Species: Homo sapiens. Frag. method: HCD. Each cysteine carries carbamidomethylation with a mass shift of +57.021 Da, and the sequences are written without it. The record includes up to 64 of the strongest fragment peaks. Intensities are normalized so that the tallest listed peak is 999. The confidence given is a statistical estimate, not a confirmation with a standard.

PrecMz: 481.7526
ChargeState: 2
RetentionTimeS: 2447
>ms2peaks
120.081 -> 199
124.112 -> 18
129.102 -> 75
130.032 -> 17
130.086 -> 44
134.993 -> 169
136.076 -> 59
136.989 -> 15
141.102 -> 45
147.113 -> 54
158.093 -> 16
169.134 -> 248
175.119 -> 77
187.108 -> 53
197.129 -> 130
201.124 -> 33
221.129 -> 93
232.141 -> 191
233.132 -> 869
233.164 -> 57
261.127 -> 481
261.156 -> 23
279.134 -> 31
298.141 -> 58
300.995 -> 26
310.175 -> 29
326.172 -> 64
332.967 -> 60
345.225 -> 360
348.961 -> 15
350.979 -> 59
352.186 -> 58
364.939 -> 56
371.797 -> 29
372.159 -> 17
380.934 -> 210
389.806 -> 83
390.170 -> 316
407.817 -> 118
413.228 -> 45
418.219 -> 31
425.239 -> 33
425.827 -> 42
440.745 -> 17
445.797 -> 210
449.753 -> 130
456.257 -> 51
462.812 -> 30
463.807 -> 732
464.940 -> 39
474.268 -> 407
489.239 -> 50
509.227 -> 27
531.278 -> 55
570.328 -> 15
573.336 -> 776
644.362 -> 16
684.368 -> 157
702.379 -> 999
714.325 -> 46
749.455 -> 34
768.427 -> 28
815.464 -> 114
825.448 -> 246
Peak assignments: 702.379 -> y6, 233.132 -> a2, 573.336 -> y5, 261.127 -> b2, 474.268 -> y4, 345.225 -> y3, 390.170 -> b3, 232.141 -> y2, 684.368 -> y6-H2O, 449.753 -> precursor-CH4SO^2+, 197.129 -> b2-CH4SO, 815.464 -> y7, 175.119 -> y1, 326.172 -> b3-CH4SO, 456.257 -> y4-H2O, 489.239 -> b4, 425.239 -> b4-CH4SO, 372.159 -> b3-H2O, 158.093 -> y1-NH3
Top candidate: M[Oxidation]LEVEIGR (prob. 99%)
PTMs: oxidation on M1
Elemental formula: C40H71N11O14S
Calculated monoisotopic mass: 961.4903 Da
Backbone bonds with an ion: 7 of 7
Source protein: Cystatin-F (CST7, O76096)
Location: 89-96
Organism: Homo sapiens
Order taken from the database: none